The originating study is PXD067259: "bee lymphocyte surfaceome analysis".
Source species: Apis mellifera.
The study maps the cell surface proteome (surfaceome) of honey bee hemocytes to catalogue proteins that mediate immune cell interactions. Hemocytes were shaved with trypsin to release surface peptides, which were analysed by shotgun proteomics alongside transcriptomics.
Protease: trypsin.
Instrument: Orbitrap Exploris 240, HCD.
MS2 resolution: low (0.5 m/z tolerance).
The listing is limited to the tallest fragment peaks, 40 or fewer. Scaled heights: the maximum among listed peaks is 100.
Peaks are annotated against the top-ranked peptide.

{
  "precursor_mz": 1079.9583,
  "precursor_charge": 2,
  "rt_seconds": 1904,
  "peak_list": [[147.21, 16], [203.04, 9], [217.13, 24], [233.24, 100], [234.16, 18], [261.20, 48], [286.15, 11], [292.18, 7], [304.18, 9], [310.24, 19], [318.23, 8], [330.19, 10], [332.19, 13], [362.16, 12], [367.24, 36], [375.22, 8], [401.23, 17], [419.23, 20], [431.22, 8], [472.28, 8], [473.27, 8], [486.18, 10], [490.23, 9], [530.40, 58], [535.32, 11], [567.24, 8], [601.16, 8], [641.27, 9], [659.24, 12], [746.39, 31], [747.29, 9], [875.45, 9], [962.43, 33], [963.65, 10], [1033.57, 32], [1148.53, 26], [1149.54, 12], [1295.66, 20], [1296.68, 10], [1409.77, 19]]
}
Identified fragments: 147.21 is y1 | 233.24 is a2 | 261.20 is b2 | 292.18 is y2-H2O | 310.24 is y2 | 362.16 is b3 | 367.24 is y3 | 530.40 is y4 | 641.27 is y5-H2O | 659.24 is y5 | 746.39 is y6 | 747.29 is y6 13C | 875.45 is y7 | 962.43 is y8 | 1033.57 is y9 | 1148.53 is y10 | 1149.54 is y10 13C | 1295.66 is y11 | 1296.68 is y11 13C | 1409.77 is y12
Leading candidate: FLTDSDANFDASESEYGYK, 99%
Modified residues: none | Elemental formula: C95H131N21O37 | Calculated mass: 2157.9015 Da | Precursor mass error: +0.3 ppm | Explained intensity: 70% | Protein match: Aminopeptidase (LOC551518, A0A7M7L4N0) | Residues: 565-583 | Protein's organism: Apis mellifera | Precursor neutral mass: 2157.902 Da